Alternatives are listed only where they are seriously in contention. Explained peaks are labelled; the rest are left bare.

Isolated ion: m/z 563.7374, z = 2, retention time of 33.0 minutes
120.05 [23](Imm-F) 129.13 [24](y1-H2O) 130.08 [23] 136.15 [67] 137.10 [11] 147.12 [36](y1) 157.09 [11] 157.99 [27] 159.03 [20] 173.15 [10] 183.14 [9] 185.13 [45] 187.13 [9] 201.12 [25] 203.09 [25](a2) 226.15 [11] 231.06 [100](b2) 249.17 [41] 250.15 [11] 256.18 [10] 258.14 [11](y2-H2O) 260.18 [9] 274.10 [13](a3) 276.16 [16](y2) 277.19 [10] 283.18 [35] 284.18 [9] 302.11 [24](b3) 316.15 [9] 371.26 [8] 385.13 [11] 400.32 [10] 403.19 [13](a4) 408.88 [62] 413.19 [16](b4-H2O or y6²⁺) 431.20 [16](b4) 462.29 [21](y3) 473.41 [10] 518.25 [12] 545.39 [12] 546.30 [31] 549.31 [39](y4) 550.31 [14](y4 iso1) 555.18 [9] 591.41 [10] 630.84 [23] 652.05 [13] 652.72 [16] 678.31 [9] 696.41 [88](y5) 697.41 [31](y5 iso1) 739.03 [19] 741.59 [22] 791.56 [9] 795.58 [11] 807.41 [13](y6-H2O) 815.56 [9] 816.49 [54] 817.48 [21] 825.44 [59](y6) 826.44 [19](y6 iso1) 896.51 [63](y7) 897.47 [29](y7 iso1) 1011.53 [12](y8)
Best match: DDAEFSWEK - 99%
Precursor error: -1.1 ppm; Cleavages seen: 8 of 8; Residues whose order the peaks leave open: none

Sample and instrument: Sample details: organism: Ruminiclostridium cellulolyticum + Desulfovibrio vulgaris + Methanospirillum hungatei + Methanosaeta concilii; strain: H10 + Hildenborough + JF-1 + GP6; material: cells (quad-culture cell pellet); medium: modified VM medium with 10 g/L cellulose. Protein cleavage by trypsin. Which instrument and fragmentation? LTQ Orbitrap Elite and HCD. Fragments were measured at unit resolution, so match them within 0.5 m/z.